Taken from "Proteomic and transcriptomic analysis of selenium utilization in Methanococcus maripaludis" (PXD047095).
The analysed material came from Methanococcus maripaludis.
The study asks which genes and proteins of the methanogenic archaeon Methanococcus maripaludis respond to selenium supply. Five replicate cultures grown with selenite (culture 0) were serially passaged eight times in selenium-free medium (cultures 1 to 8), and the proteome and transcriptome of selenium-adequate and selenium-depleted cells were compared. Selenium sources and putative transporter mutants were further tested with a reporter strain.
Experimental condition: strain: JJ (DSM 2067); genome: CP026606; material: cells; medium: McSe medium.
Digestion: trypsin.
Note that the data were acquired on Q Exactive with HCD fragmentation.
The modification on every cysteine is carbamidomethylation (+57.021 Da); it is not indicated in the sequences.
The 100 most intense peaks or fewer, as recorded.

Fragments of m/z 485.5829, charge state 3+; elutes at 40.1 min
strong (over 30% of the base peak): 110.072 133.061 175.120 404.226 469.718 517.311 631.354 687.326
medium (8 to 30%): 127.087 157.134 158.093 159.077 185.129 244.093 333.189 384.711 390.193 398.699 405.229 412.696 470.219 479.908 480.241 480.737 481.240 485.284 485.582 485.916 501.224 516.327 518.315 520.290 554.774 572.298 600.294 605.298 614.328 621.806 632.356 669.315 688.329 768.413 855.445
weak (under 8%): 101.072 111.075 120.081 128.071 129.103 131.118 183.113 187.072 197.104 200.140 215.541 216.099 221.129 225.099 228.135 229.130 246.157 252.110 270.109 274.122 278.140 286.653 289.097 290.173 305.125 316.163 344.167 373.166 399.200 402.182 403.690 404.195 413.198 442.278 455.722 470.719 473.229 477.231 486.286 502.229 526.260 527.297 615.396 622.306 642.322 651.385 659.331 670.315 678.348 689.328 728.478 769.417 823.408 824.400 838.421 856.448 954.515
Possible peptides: unknown